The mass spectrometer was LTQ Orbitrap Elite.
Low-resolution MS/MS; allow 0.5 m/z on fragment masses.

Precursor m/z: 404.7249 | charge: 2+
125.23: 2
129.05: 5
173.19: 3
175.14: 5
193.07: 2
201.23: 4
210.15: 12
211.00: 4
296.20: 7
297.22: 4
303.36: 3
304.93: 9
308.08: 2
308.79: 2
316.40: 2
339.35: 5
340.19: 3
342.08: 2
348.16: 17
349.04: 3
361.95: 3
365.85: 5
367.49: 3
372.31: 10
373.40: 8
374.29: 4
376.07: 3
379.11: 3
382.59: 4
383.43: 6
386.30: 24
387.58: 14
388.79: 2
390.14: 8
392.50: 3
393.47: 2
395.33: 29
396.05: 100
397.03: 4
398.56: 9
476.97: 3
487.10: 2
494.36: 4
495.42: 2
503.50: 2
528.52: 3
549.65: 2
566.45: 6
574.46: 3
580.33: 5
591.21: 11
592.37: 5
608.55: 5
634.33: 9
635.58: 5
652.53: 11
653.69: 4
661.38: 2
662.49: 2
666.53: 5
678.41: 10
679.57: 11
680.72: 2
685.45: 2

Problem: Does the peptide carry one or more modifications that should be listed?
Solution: Modified: yes (acetylation on the N-terminus).

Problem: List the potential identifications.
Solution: (+42.01)-SAPHAKR (95%)

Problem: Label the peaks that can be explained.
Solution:
173.19 a2
175.14 y1
201.23 b2
303.36 y2
304.93 y5++
396.05 p-H2O++
494.36 y4-NH3
634.33 b6
662.49 y6-NH3
679.57 y6
680.72 y6 isotope

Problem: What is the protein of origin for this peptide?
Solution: Anillin (Anln, Q8K298), residues 33 to 39.

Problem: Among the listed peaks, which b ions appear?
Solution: b2 and b6.

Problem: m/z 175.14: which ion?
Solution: It is y1 at m/z 175.14: the last residue (R), charge 1+.